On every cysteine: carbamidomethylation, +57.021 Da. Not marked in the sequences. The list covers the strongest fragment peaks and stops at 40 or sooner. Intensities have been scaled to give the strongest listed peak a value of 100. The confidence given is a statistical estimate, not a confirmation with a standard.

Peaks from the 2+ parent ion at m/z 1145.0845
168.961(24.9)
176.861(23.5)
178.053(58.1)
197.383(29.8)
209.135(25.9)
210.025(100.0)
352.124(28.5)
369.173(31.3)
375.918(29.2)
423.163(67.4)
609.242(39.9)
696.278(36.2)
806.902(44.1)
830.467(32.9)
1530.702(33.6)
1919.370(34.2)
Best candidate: [+42.0106]-GDHAWSFLKDFLAGGVAAAVSK [possible, 60%]
Precursor neutral mass: 2288.154 Da
Assignments: 830.467 y10, 352.124 b3, 423.163 b4, 609.242 b5, 696.278 b6

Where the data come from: Organisms in this study: Homo sapiens and Mus musculus. Proteins were proteolysed with trypsin. Data acquired on Q Exactive.